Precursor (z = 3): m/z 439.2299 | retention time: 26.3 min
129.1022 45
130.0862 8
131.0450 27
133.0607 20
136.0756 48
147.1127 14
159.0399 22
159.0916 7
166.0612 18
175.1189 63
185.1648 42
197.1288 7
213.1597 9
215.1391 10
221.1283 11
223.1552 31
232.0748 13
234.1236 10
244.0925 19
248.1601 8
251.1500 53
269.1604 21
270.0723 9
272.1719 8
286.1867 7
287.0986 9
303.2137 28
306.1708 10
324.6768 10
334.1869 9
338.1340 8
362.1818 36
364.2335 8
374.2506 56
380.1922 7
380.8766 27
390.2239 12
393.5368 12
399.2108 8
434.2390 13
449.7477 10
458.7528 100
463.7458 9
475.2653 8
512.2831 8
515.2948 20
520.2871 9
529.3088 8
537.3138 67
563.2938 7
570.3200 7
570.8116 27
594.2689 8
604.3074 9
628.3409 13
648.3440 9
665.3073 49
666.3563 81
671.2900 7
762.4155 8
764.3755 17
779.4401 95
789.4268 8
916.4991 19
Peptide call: (carb)-DQLHLEYAKR
Confidence: confident, 99%
Modified residues: carbamylation on the N-terminus
Molecular formula: C57H90N18O18
Monoisotopic mass: 1314.6680 Da
Share of listed intensity explained: 66%
Bond coverage: 9 of 9
Source protein: Alpha-actinin-4 (ACTN4, O43707)
Position in protein: 527-536
Taxon: Homo sapiens
Observed mass: 1314.668 Da
Assigned peaks: 131.0450 [a1+] | 136.0756 [imm. Y] | 159.0399 [b1+] | 175.1189 [y1+] | 223.1552 [int LH-CO] | 251.1500 [int LH] | 269.1604 [y4++] | 270.0723 [b2-NH3+] | 286.1867 [y2-NH3+] | 287.0986 [b2+] | 303.2137 [y2+] | 306.1708 [y7+++] | 324.6768 [y5-H2O++] | 362.1818 [int HLE-H2O] | 364.2335 [int LHL] | 374.2506 [y3+] | 380.1922 [int HLE] | 390.2239 [y6++] | 449.7477 [y7-H2O++] | 458.7528 [y7++] | 515.2948 [y8++] | 520.2871 [y4-NH3+] | 537.3138 [y4+] | 570.3200 [y9-H2O++] | 570.8116 [y9-NH3++] | 648.3440 [y5-H2O+] | 666.3563 [y5+] | 762.4155 [y6-NH3+] | 779.4401 [y6+] | 916.4991 [y7+]

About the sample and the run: Organism(s): Homo sapiens. Conditions of this sample: clinical group: histologically normal; time: adult; material: natural killer cells; extract: basic reversed-phase peptide fractionation; method: basic reversed-phase fractionation, LTQ Orbitrap Elite; fraction: 21. Fragmentation was done with HCD.